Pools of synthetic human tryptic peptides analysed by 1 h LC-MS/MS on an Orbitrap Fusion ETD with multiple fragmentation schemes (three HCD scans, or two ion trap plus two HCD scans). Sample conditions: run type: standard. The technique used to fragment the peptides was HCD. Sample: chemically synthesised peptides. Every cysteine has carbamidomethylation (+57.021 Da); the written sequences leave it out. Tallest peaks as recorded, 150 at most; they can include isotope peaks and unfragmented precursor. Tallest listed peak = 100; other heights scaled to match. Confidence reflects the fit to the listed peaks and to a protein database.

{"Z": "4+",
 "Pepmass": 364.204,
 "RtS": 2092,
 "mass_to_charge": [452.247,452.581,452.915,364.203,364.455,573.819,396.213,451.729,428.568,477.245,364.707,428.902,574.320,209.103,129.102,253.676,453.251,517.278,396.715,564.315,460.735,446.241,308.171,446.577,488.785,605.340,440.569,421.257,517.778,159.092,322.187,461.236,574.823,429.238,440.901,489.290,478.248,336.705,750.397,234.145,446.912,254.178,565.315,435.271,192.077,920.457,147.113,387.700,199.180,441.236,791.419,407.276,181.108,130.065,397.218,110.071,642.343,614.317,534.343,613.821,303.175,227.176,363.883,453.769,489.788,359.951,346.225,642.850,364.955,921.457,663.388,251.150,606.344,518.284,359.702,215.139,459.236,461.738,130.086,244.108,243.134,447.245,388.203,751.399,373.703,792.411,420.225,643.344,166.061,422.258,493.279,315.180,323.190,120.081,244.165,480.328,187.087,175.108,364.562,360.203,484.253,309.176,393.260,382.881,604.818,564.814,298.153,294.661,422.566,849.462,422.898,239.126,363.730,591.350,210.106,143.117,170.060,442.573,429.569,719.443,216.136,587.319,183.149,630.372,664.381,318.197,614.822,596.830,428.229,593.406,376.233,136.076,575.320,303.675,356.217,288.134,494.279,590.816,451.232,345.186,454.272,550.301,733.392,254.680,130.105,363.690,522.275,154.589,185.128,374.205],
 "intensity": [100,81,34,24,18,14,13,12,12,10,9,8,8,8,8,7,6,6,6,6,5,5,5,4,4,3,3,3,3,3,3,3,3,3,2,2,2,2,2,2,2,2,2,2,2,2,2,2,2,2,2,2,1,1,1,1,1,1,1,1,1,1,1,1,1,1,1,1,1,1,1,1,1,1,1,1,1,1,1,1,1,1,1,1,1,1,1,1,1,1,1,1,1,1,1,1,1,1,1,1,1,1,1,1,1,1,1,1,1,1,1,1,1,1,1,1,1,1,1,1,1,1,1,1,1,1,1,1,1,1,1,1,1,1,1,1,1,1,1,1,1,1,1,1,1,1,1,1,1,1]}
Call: VAHLIEWKGWSK 99%
PTMs: none; Chemical formula: C70H104N18O16; Theoretical neutral mass: 1452.7878 Da; Explained intensity: 85%; Observed mass: 1452.787 Da; Residues whose order the peaks leave open: none
Peak labels:
* 110.071 = imm H
* 129.102 = y1-H2O
* 130.086 = y1-NH3
* 130.105 = y1-H2O 13C
* 143.117 = a2
* 147.113 = y1
* 154.589 = b3^2+
* 159.092 = imm W
* 181.108 = AH-CO internal
* 199.180 = LI-CO internal
* 209.103 = AH internal
* 210.106 = AH internal 13C
* 215.139 = IE-CO internal
* 216.136 = y2-H2O
* 227.176 = LI internal
* 234.145 = y2
* 239.126 = y4^2+
* 243.134 = IE internal
* 244.108 = GW internal
* 251.150 = HL internal
* 294.661 = y5-NH3^2+
* 303.175 = y5^2+
* 303.675 = y5^2+ 13C
* 308.171 = b3
* 309.176 = b3 13C
* 315.180 = WK internal
* 322.187 = AHL internal
* 323.190 = AHL internal 13C
* 345.186 = y8^3+
* 356.217 = LIE internal
* 359.702 = p-H2O^4+
* 359.951 = p-NH3^4+
* 360.203 = p-NH3^4+ 13C
* 364.203 = p^4+
* 364.455 = p^4+ 13C
* 364.707 = p^4+ 13C2
* 364.955 = p^4+ 13C3
* 382.881 = y9^3+
* 387.700 = y6-NH3^2+
* 388.203 = y6-NH3^2+ 13C
* 393.260 = a4
* 396.213 = y6^2+
* 396.715 = y6^2+ 13C
* 397.218 = y6^2+ 13C2
* 420.225 = y3
* 421.257 = b4
* 422.258 = b4 13C
* 428.568 = y10^3+
* 428.902 = y10^3+ 13C
* 429.238 = y10^3+ 13C2
* 429.569 = y10^3+ 13C3
* 435.271 = AHLI internal
* 451.729 = y7-H2O^2+
* 452.247 = y11^3+
* 452.581 = y11^3+ 13C
* 452.915 = y11^3+ 13C2
* 453.251 = y11^3+ 13C3
* 459.236 = y4-H2O
* 460.735 = y7^2+
* 461.236 = y7^2+ 13C
* 461.738 = y7^2+ 13C2
* 477.245 = y4
* 478.248 = y4 13C
* 493.279 = HLIE internal
* 494.279 = HLIE internal 13C
* 517.278 = y8^2+
* 517.778 = y8^2+ 13C
* 518.284 = y8^2+ 13C2
* 534.343 = b5
* 573.819 = y9^2+
* 574.320 = y9^2+ 13C
* 574.823 = y9^2+ 13C2
* 575.320 = y9^2+ 13C3
* 605.340 = y5
* 606.344 = y5 13C
* 642.343 = y10^2+
* 642.850 = y10^2+ 13C
* 663.388 = b6
* 791.419 = y6
* 849.462 = b7
* 920.457 = y7
* 921.457 = y7 13C